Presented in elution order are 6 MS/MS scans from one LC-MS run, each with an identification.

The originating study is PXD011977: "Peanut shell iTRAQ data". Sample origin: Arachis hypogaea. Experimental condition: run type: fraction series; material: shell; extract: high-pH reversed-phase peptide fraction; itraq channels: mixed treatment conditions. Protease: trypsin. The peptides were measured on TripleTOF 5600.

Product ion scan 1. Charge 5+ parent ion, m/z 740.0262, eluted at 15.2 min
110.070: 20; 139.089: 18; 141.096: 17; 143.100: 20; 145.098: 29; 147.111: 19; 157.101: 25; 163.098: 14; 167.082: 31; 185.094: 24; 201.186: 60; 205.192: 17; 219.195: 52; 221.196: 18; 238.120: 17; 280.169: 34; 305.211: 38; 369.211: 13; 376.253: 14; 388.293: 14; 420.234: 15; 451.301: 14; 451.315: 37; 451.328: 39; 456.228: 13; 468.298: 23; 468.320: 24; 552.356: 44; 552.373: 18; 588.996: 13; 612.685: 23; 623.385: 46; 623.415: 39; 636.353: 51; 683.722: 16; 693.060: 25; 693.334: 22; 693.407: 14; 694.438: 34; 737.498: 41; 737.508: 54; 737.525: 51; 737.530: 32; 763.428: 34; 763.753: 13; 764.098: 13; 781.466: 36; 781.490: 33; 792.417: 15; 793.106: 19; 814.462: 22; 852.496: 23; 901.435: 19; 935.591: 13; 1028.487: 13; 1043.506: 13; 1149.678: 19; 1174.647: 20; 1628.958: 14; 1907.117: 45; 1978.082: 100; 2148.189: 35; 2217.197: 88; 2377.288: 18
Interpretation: [iTRAQ8plex]-K[iTRAQ8plex]PTPPQQQNHAAAVASAAVAPSLASAATK[iTRAQ8plex] [firm]
Calculated monoisotopic mass: 3695.0887 Da
Intensity explained: 43%
Assigned peaks: 451.32 y1, 552.37 y2, 623.42 y3, 694.44 y4, 781.47 y5, 852.50 y6, 1149.68 y9, 737.51 b1, 935.59 b3, 468.32 b3++, 693.41 b7++, 814.46 b9++, 589.00 b10+++, 612.69 b11+++, 636.35 b12+++, 1978.08 b13, 693.06 b14+++, 2148.19 b15, 2377.29 b18, 793.11 b18+++, 2217.20 b16-H2O, 369.21 APSL internal, 110.07 imm. H, 305.21 cleaved tag

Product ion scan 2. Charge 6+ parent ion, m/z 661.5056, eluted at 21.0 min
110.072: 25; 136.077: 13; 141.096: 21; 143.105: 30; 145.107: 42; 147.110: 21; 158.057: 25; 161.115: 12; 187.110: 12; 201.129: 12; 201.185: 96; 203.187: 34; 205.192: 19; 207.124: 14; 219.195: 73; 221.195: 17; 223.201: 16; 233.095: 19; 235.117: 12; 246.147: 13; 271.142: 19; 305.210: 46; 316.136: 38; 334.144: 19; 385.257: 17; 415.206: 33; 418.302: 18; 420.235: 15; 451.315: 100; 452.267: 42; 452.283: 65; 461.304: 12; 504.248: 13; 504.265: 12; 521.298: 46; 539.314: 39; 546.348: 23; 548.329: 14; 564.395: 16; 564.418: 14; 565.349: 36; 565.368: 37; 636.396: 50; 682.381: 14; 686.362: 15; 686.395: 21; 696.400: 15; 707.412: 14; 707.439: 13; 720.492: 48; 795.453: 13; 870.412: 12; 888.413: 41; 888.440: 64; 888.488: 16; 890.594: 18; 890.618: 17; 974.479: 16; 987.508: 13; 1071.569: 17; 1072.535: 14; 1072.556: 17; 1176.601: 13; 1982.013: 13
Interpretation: [iTRAQ8plex]-FSFSDVTGSEDTDK[iTRAQ8plex]K[iTRAQ8plex]DEAAENAAANK[iTRAQ8plex] [good]
Calculated monoisotopic mass: 3963.0420 Da
Intensity explained: 29%
Assigned peaks: 451.32 y1, 565.37 y2, 636.40 y3, 707.44 y4, 452.28 b1, 539.31 b2, 888.44 b5, 987.51 b6, 548.33 y2-NH3, 521.30 b2-H2O, 305.21 cleaved tag

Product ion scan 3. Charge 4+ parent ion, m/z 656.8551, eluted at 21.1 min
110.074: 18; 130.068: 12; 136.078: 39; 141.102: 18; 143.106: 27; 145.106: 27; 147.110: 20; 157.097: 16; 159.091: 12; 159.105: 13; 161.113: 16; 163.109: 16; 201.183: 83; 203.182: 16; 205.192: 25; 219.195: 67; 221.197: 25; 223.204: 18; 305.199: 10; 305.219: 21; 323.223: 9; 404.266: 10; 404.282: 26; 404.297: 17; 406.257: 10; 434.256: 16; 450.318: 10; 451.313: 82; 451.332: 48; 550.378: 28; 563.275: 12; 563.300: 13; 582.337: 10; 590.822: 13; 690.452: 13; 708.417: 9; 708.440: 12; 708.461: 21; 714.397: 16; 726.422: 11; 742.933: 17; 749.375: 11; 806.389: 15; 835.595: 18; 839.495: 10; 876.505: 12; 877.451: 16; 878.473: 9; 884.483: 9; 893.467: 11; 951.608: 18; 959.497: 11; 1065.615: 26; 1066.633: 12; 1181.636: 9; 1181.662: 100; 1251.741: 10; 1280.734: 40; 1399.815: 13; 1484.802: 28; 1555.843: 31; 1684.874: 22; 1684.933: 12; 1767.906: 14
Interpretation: [iTRAQ8plex]-VK[iTRAQ8plex]DDDVFGAETMGTVK[iTRAQ8plex] [firm]
Calculated monoisotopic mass: 2623.4295 Da
Intensity explained: 37%
Assigned peaks: 451.31 y1, 550.38 y2, 708.46 y4, 839.50 y5, 404.28 b1, 951.61 b3, 1066.63 b4, 1181.66 b5, 1280.73 b6, 714.40 b7++, 1484.80 b8, 1555.84 b9, 1684.87 b10, 893.47 b11++, 690.45 y4-H2O, 590.82 y9-NH3++, 582.34 b5-H2O++, 1767.91 b11-H2O, 884.48 b11-H2O++

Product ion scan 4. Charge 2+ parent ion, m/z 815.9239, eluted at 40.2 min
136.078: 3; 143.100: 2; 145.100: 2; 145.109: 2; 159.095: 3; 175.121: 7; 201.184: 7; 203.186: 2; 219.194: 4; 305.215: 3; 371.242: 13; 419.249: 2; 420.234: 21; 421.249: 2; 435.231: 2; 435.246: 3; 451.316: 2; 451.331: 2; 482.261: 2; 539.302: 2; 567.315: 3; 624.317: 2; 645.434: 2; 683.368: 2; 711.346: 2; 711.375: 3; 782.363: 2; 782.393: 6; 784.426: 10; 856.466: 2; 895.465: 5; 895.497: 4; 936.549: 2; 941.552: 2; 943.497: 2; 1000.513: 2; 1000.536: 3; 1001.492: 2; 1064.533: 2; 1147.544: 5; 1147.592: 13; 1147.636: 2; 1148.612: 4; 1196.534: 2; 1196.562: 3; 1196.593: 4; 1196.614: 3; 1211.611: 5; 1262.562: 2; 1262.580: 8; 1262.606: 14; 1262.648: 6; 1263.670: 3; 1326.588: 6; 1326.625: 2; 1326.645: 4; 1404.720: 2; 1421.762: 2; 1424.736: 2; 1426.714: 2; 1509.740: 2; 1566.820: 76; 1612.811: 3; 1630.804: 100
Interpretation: [iTRAQ8plex]-DFGSALWDM[Oxidation]IR [good]
Calculated monoisotopic mass: 1629.8128 Da
Intensity explained: 19%
Assigned peaks: 175.12 y1, 435.23 y3, 1064.53 y9, 1211.61 y10, 420.23 b1, 567.32 b2, 624.32 b3, 711.38 b4, 782.39 b5, 895.50 b6, 1196.59 b8, 371.24 y3-CH4SO, 1000.54 y9-CH4SO, 159.10 imm. W, 305.22 cleaved tag

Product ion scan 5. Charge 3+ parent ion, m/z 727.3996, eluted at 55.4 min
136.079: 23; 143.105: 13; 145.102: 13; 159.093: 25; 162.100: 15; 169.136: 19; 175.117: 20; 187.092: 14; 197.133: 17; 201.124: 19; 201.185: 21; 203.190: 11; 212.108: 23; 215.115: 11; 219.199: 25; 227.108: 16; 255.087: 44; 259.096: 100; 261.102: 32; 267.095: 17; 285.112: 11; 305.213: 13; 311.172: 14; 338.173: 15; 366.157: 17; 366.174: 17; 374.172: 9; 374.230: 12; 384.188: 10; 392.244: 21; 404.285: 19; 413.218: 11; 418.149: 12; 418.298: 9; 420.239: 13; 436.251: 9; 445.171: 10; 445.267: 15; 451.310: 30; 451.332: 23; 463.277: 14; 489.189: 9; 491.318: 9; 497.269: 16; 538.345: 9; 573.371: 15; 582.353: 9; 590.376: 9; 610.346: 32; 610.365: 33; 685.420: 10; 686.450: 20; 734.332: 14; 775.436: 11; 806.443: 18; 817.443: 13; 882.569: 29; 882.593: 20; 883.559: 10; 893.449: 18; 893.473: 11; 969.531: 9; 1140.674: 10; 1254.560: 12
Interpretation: [iTRAQ8plex]-SAFPEGFEEPVIATLLR [firm]
Calculated monoisotopic mass: 2179.1832 Da
Intensity explained: 18%
Assigned peaks: 175.12 y1, 573.37 y5, 686.45 y6, 882.57 y8, 1140.67 y10, 392.24 b1, 463.28 b2, 610.35 b3, 893.47 b6, 445.27 b2-H2O, 582.35 a3, 305.21 cleaved tag

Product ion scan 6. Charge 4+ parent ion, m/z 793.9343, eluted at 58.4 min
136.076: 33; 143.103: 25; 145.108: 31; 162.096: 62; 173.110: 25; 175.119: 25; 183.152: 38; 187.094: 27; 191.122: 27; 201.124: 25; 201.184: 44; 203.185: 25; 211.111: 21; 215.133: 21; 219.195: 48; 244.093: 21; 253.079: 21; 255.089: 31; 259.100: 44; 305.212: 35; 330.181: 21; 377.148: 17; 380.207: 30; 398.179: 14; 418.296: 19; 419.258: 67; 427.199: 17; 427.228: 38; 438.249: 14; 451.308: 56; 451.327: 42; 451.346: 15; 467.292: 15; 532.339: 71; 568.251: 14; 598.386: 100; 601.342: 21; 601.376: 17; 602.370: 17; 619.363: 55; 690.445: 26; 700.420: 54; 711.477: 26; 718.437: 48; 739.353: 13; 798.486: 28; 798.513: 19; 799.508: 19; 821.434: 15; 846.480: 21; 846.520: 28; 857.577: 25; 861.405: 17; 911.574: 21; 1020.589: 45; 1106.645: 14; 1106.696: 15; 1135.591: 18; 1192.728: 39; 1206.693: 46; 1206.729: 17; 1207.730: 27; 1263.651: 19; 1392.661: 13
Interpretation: [iTRAQ8plex]-NLSVQSSDQESNEPITDLLSLFK[iTRAQ8plex] [good]
Calculated monoisotopic mass: 3171.6761 Da
Intensity explained: 29%
Assigned peaks: 598.39 y2, 711.48 y3, 798.51 y4, 911.57 y5, 419.26 b1, 532.34 b2, 619.36 b3, 718.44 b4, 1135.59 b8, 1263.65 b9, 700.42 b4-H2O, 690.45 a4, 305.21 cleaved tag